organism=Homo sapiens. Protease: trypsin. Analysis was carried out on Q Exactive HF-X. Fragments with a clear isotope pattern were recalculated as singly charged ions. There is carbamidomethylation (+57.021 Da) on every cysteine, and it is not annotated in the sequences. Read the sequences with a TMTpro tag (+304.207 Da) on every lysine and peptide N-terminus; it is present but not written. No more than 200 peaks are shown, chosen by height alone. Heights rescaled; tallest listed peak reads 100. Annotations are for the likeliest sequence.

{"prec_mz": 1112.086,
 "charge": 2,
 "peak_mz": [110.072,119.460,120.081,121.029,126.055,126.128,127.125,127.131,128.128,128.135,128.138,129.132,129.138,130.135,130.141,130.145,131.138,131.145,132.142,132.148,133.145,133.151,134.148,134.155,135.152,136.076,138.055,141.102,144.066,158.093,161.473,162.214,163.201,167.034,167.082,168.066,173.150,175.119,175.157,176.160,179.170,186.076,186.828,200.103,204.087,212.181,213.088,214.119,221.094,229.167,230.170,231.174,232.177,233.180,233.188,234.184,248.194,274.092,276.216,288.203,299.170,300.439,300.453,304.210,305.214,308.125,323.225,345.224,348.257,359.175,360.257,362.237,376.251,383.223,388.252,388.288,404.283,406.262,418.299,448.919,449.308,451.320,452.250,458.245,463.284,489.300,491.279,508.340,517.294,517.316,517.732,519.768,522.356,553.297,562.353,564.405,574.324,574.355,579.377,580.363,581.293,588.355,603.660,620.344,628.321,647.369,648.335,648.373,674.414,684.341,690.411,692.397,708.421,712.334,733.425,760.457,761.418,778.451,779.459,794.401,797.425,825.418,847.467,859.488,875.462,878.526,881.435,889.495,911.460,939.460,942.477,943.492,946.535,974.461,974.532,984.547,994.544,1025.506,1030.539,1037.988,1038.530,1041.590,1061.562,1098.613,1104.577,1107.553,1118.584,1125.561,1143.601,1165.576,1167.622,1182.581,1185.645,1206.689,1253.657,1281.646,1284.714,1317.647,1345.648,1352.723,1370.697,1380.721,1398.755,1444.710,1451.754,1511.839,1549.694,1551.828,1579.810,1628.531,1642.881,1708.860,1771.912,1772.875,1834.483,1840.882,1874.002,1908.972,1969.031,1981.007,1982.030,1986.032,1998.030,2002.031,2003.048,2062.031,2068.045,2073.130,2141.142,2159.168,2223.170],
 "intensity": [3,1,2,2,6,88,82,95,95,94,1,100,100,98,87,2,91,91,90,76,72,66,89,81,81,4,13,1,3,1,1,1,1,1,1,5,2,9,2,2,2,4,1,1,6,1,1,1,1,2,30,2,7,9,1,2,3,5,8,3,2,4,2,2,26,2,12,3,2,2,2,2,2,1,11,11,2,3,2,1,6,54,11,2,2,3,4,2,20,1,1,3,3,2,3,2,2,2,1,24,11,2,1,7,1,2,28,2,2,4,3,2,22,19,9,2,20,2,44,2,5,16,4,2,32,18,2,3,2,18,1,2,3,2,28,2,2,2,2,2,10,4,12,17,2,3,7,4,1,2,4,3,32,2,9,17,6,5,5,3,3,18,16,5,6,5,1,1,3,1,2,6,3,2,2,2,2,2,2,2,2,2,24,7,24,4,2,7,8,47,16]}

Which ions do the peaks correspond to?
y1 +K = 451.320 | y2 +E = 580.363 | y3 +Q = 708.421 | y4 +A = 779.459 | y5 +V = 878.526 | y6 +Y = 1041.590 | y7 +G = 1098.613 | y8 +S = 1185.645 | y9 +V = 1284.714 | y10 +N = 1398.755 | y11 +I = 1511.839 | y12 +M = 1642.881 | y13 +E = 1771.912 | b1 +M(ox) = 452.250 | b2 +E = 581.293 | b3 +M = 712.334 | b4 +I = 825.418 | b5 +N = 939.460 | b6 +V = 1038.530 | b7 +S = 1125.561 | b8 +G = 1182.581 | b9 +Y = 1345.648 | b10 +V = 1444.710 | y2-18 = 562.353 | y3-18 = 690.411 | b2-64 = 517.294 | b3-64 = 648.335 | b4-64 = 761.418 | b5-64 = 875.462 | b6-64 = 974.532 | b7-64 = 1061.562 | b7-18 = 1107.553 | b8-64 = 1118.584 | b9-64 = 1281.646 | b10-64 = 1380.721 | b11-64 = 1451.754 | b12-64 = 1579.810 | b13-64 = 1708.860 | a2 = 553.297 | a3 = 684.341 | a4 = 797.425 | a5 = 911.460 | a9 = 1317.647 | parent = 2223.170 | int(VAQ) = 299.170 | int(SGY) = 308.125 | int(MIN) = 359.175 | int(MINV) = 458.245 | immonium Y = 136.076 | whole tag = 305.214 | reporter = 126.128 | reporter = 127.125 | reporter = 127.131 | reporter = 128.128 | reporter = 128.135 | reporter = 128.138 | reporter = 129.132 | reporter = 129.138 | reporter = 130.135 | reporter = 130.141 | reporter = 130.145 | reporter = 131.138 | reporter = 131.145 | reporter = 132.142 | reporter = 132.148 | reporter = 133.145 | reporter = 133.151 | reporter = 134.148 | reporter = 134.155 | reporter = 135.152

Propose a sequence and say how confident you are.
1. M(ox)EMINVSGYVAQEK	0.99

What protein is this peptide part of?
Lon protease homolog, mitochondrial (LONP1, P36776), residues 653 to 666.

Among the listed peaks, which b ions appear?
b1, b2, b3, b4, b5, b6, b7, b8, b9 and b10.

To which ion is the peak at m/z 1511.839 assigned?
It is y11 at m/z 1511.839: the last 11 residues (INVSGYVAQEK), charge 1+.

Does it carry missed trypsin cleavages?
There are none.